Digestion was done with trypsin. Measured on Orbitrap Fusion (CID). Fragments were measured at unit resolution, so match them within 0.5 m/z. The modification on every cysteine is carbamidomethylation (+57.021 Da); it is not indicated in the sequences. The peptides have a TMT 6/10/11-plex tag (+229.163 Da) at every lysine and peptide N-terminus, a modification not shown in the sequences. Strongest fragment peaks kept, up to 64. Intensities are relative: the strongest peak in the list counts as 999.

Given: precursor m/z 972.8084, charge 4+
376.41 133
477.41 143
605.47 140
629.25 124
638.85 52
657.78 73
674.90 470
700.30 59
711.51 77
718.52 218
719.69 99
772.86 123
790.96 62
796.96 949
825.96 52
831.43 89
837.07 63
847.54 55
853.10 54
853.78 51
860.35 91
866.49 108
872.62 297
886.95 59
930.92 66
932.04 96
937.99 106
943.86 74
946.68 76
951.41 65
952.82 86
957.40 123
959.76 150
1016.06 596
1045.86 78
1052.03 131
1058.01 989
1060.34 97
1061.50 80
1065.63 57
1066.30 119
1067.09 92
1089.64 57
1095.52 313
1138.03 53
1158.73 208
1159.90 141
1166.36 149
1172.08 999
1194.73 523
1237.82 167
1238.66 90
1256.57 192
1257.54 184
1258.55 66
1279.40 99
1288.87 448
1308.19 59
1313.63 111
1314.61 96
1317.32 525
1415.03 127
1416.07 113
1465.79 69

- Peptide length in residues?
  It has 31 residues.

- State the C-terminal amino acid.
  Lysine, symbol K.

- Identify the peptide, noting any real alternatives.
  1. VM(+15.99)SVVQTKPVQTSAVTGQASTGPVTQIIQTK | 0.99

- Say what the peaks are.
  376.41 is y1+, 477.41 is y2+, 605.47 is y3+, 629.25 is y9++, 657.78 is y10++, 674.90 is b8++, 718.52 is y4+, 719.69 is y4+ isotope, 772.86 is b10++, 872.62 is b6-NH3+, 959.76 is y6+, 1016.06 is b15++, 1066.30 is b16++, 1158.73 is b18++, 1237.82 is b20++, 1279.40 is b21-H2O++, 1415.03 is y11+ or b24++

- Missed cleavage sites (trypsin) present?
  No missed sites.